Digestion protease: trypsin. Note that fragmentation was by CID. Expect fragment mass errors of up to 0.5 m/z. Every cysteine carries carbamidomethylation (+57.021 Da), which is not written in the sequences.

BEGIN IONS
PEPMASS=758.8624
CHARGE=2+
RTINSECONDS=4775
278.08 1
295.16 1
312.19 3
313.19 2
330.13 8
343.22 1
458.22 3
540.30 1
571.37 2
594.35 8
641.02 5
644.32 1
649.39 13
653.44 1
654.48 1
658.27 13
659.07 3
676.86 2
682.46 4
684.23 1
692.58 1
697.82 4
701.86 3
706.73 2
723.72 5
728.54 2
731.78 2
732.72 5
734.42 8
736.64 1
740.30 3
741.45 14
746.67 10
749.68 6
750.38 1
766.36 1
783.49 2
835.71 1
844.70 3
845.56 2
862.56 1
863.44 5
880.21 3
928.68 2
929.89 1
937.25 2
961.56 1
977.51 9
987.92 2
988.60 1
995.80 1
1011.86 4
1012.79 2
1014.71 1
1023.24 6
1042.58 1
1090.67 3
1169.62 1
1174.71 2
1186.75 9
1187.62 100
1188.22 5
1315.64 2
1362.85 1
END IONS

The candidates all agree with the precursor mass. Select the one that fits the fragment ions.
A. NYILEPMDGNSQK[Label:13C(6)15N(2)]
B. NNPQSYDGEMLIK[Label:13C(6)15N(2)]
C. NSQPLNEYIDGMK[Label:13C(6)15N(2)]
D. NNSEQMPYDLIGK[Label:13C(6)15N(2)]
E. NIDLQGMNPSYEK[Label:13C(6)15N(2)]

Select C (NSQPLNEYIDGMK[Label:13C(6)15N(2)]).

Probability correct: 0.99
Identified fragments: 312.19: b3-H2O+, 330.13: b3+, 343.22: y3+, 458.22: y4+, 571.37: y5+, 594.35: y10++, 649.39: y11-H2O++, 658.27: y11++, 701.86: y12++, 734.42: y6+, 863.44: y7+, 977.51: y8+, 1090.67: y9+, 1187.62: y10+